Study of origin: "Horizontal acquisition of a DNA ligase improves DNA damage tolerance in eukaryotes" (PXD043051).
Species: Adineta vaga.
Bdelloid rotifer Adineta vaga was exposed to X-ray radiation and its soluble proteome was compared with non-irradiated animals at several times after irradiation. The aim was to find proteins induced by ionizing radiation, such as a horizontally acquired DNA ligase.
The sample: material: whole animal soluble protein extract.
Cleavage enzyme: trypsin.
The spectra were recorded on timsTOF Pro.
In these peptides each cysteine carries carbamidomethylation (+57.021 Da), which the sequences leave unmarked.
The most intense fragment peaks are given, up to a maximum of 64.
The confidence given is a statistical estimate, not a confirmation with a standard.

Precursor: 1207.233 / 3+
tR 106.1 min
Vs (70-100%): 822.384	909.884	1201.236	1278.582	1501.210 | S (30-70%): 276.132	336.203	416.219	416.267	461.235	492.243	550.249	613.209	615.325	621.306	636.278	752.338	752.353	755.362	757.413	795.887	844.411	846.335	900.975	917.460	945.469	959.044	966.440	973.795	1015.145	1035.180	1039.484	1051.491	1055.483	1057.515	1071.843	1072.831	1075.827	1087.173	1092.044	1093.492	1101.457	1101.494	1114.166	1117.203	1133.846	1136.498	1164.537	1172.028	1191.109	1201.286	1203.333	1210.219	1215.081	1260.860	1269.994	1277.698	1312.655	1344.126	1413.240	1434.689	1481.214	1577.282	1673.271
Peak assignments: 276.132 b(2), 822.384 b(8), 844.411 y(15)++, 900.975 y(16)++, 917.460 b(9)-H2O, 1201.236 precursor-NH3+++, 1278.582 y(22)++, 1434.689 y(25)++
Peptide call: FQSSAVMALQESCESYLVGLFEDTNLCAIHAK via the M+1 peak
Posterior probability: 35%
Could also be: another sequence or form, probability 65%
Measured neutral mass: 3618.677 Da (M+1 peak)